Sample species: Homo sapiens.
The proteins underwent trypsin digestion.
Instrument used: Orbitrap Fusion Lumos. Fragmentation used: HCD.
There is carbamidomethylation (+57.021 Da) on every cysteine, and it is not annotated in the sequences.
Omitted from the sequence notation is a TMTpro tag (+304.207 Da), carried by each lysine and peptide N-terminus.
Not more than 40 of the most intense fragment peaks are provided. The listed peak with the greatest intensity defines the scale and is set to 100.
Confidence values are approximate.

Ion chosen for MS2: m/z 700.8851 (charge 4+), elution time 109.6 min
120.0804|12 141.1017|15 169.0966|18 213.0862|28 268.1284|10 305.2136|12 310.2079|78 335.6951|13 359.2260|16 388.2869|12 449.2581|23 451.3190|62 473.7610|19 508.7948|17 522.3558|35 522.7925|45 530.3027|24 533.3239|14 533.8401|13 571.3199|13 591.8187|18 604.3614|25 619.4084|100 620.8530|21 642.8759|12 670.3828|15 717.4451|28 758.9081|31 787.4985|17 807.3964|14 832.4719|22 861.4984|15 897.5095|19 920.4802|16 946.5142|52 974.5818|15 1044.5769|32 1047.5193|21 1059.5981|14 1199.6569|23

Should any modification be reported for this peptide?
No modification to report.

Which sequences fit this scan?
LDHINFPVFEPSTPDPAPAK
Chance of being right: 99%
Close rivals: none in contention

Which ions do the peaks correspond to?
451.3190 -> y1 | 522.3558 -> y2 | 619.4084 -> y3 | 310.2079 -> y3^2+ | 787.4985 -> y5 | 533.3239 -> b2 | 670.3828 -> b3 | 335.6951 -> b3^2+ | 897.5095 -> b5 | 449.2581 -> b5^2+ | 1044.5769 -> b6 | 522.7925 -> b6^2+ | 571.3199 -> b7^2+ | 620.8530 -> b8^2+ | 758.9081 -> b10^2+ | 1047.5193 -> b16-NH3^2+ | 141.1017 -> internal PA-CO | 169.0966 -> internal PA | 213.0862 -> internal PD | 120.0804 -> imm F | 305.2136 -> whole tag

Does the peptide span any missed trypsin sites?
None.